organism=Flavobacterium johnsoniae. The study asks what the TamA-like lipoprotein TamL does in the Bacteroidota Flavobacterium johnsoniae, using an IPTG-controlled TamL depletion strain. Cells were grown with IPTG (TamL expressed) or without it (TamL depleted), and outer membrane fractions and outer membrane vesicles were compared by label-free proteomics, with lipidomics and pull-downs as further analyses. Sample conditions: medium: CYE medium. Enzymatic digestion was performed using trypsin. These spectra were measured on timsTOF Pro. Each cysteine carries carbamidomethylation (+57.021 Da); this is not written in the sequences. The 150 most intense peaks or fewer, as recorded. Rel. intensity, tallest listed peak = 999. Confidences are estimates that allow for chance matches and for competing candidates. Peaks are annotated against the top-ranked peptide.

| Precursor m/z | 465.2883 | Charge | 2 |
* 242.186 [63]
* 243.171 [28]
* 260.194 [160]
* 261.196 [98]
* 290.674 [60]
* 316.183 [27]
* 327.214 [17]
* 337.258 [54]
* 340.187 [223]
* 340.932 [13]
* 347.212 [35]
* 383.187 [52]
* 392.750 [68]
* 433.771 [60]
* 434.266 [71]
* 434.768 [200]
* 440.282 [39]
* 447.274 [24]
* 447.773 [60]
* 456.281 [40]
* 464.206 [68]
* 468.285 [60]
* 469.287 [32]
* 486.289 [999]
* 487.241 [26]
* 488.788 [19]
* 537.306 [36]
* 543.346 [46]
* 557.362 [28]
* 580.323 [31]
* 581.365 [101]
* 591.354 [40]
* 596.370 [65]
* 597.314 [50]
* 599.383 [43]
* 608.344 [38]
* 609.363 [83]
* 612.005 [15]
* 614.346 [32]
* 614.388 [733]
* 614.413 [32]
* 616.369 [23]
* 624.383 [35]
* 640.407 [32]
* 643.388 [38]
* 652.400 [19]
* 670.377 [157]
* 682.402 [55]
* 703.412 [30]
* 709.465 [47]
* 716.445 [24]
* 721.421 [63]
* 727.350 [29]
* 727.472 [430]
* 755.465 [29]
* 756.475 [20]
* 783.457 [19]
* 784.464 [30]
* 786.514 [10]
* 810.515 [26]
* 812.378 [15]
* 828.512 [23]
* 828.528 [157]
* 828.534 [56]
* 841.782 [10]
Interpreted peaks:
- 260.194: y2 +LK
- 486.289: y4 +PE
- 614.388: y5 +K
- 727.472: y6 +L
- 828.512: y7 +T
- 316.183: b3 +TTL
- 670.377: b6 +KPE
- 783.457: b7 +L
- 242.186: y2-H2O
- 243.171: y2-NH3
- 468.285: y4-H2O
- 596.370: y5-H2O
- 709.465: y6-H2O
- 810.515: y7-H2O
- 755.465: a7
- 456.281: parent-H2O++
- 340.187: int. PEL
- 440.282: int. TLKP
- 469.287: y4-H2O M+1
- 756.475: a7 M+1
Candidate: TTLKPELK (very high, 99%)
Calculated mass: 928.5593 Da
Error: +2.9 ppm
Explained intensity: 60%
Cleavages seen: 6 of 7
Cleavage: one end was not made by the enzyme